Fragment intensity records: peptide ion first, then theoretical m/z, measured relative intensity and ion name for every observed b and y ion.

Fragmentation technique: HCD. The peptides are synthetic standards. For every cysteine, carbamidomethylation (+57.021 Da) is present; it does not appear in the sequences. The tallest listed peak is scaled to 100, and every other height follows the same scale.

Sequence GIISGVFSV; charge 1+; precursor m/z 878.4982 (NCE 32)
118.086 2 y1
171.113 27 b2
205.118 36 y2
284.197 57 b3
352.187 67 y3
371.229 31 b4
428.250 65 b5
451.255 4 y4
508.277 6 y5
527.319 100 b6
595.309 18 y6
674.387 20 b7
708.393 8 y7
761.419 11 b8

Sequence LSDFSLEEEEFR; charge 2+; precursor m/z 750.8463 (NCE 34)
175.119 100 y1
201.123 58 b2
316.150 44 b3
322.187 42 y2
451.230 12 y3
580.273 24 y4
593.275 10 y9^2
709.315 39 y5
838.358 71 y6
951.442 41 y7
1038.474 84 y8
1185.542 31 y9
1300.569 25 y10
1387.601 25 y11

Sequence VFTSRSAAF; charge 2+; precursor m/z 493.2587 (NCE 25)
166.086 20 y1
237.123 8 y2
247.144 26 b2
308.160 1 y3
339.682 1 b6^2
348.192 3 b3
370.190 2 y7^2
375.201 2 b7^2
395.193 1 y4
410.719 2 b8^2
435.224 4 b4
443.725 5 y8^2
551.294 2 y5
591.325 2 b5
638.326 12 y6
678.357 1 b6
739.373 100 y7
749.394 11 b7
820.431 20 b8
886.442 19 y8

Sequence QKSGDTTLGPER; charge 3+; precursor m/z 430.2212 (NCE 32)
175.119 18 y1
201.111 12 y3^2
229.622 4 y4^2
257.161 1 b2
286.164 2 y5^2
304.162 5 y2
344.193 1 b3
359.672 1 b7^2
387.211 1 y7^2
401.214 26 y3
416.214 1 b8^2
458.236 100 y4
473.235 1 y9^2
516.241 1 b5
571.320 39 y5
580.799 1 y11^2
617.289 2 b6
672.367 4 y6
718.337 3 b7
773.415 1 y7
888.442 1 y8
945.464 1 y9
1032.496 1 y10